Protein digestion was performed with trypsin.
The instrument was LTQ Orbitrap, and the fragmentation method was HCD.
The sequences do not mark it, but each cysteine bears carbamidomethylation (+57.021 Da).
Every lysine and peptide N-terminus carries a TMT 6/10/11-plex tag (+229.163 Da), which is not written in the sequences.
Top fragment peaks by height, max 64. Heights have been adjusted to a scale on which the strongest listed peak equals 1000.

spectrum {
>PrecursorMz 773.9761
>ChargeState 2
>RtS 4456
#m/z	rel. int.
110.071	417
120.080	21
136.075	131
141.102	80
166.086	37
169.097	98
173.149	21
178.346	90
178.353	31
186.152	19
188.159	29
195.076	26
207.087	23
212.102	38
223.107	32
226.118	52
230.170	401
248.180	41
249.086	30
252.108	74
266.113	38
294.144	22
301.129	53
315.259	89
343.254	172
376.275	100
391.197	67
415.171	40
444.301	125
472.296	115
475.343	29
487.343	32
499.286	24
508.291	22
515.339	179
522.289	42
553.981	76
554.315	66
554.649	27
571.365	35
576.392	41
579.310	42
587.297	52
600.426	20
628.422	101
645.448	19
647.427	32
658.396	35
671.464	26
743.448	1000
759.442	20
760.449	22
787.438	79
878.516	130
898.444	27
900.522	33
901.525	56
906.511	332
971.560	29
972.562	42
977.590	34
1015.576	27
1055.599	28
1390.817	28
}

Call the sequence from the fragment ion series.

With a charge of 2+, the precursor at m/z 773.9761 amounts to 1545.938 Da as a neutral molecule.

The y ladder begins at 19.018 (water plus a proton) and is read from the C-terminus:
y1 376.275: +357.257 = K(+229.16)
y2 475.343: +99.068 = V
y3 576.392: +101.049 = T
y4 647.427: +71.035 = A
From: last y ion; to: whole peptide (MH+); difference: 899.52 = a stretch of undetermined residues

Take a proton (1.007) as the start and read the b series from the N-terminus:
b1 343.254: +342.247 = L/I with the terminal +229.16
b2 472.296: +129.042 = E
b3 571.365: +99.069 = V
b4 658.396: +87.031 = S
b5 787.438: +129.042 = E
b6 900.522: +113.084 = L/I
b7 971.560: +71.038 = A
End of the b ladder to MH+ - H2O: 557.37 = a stretch of undetermined residues

LEVSELATVK is the matched peptide, and its calculated mass is 1545.938 Da. The ladders do not distinguish L from I.

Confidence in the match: very high
Fragment ions:
| m/z | ion |
|---|---|
| 230.170 | whole tag |
| 315.259 | a1+ |
| 343.254 | b1+ |
| 376.275 | y1+ |
| 444.301 | a2+ |
| 472.296 | b2+ |
| 475.343 | y2+ |
| 571.365 | b3+ |
| 576.392 | y3+ |
| 647.427 | y4+ |
| 658.396 | b4+ |
| 759.442 | a5+ |
| 787.438 | b5+ |
| 900.522 | b6+ |
| 971.560 | b7+ |